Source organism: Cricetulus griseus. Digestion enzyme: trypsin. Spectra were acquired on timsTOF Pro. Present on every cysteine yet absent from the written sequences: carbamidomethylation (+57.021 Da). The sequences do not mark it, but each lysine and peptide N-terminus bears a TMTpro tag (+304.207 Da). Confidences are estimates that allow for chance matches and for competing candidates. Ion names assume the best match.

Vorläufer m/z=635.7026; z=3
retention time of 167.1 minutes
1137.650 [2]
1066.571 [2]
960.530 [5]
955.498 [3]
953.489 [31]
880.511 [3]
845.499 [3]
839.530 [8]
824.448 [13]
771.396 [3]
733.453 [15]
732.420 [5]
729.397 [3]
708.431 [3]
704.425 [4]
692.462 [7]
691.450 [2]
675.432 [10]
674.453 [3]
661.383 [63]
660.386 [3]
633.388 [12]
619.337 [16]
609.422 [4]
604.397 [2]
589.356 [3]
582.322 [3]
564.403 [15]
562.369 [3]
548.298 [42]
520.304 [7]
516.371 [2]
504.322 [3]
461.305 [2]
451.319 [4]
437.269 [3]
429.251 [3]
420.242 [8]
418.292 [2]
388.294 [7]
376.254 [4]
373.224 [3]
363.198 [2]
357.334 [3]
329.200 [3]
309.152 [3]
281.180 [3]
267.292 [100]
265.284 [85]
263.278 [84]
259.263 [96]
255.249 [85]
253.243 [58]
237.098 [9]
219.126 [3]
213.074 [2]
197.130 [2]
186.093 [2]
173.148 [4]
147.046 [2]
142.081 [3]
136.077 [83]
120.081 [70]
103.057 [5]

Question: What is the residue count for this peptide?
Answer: Residue count: 10.

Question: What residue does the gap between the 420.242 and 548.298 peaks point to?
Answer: The separation is 128.056, consistent with glutamine (Q) at residue mass 128.059.

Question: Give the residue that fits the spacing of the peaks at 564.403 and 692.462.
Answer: The separation is 128.059, consistent with glutamine (Q) at residue mass 128.059.

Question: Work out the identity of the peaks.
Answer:
564.403  y2 +KL
692.462  y3 +Q
839.530  y4 +F
420.242  b1 +D
548.298  b2 +Q
661.383  b3 +I
824.448  b4 +Y
953.489  b5 +E
1066.571  b6 +I
674.453  y3-H2O
675.432  y3-NH3
520.304  a2
633.388  a3
708.431  internal FQK
120.081  Imm-F
136.077  Imm-Y

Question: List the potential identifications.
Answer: DQIYEIFQKL (99%)

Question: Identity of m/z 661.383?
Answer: m/z 661.383 is b3: the first 3 residues (DQI), charge 1+.